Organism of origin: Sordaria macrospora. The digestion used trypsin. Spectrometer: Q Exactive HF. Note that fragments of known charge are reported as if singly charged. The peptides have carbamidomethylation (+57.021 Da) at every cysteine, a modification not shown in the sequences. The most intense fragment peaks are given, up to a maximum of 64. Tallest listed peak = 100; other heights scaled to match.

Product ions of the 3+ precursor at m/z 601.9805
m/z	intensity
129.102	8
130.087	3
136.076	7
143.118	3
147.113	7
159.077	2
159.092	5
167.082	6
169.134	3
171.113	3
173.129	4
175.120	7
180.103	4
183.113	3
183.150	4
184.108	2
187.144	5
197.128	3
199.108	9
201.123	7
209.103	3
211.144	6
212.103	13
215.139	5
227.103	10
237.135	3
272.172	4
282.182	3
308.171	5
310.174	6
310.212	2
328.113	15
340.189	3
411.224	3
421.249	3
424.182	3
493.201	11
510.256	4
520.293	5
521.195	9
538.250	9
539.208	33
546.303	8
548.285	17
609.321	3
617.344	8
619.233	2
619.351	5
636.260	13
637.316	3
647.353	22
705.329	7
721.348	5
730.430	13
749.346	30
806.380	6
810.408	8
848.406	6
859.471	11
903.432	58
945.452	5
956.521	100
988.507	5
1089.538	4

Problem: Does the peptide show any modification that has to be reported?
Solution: No, none to report.

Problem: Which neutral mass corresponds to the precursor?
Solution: Take the m/z, subtract 1.00728, multiply what remains by 3, and you get 1802.920 Da.

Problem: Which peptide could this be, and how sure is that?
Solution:
- PNPDDPLVPEIAHVYK, 99%

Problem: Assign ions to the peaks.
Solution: y1-H2O 129.102; y1-NH3 130.087; Imm-Y 136.076; y1 147.113; internal VP-CO 169.134; internal PL-CO 183.150; a2 184.108; internal VP 197.128; internal PE-CO 199.108; internal AH 209.103; internal PL 211.144; b2 212.103; internal PE 227.103; internal HV 237.135; internal AHV 308.171; y2 310.174; internal PLV 310.212; internal PDD 328.113; internal PEI 340.189; internal PEIA 411.224; b4 424.182; b5-H2O 521.195; internal PDDPL 538.250; b5 539.208; y4 546.303; internal PEIAH 548.285; y5 617.344; b6-NH3 619.233; b6 636.260; internal PDDPLV 637.316; internal PEIAHV 647.353; a7 721.348; y6 730.430; b7 749.346; b8 848.406; y7 859.471; b9 945.452; y8 956.521

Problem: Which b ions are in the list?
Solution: b2, b4, b5, b6, b7, b8 and b9.

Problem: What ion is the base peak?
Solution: That's y8 at m/z 956.521, in other words the last 8 residues (PEIAHVYK), charge 1+.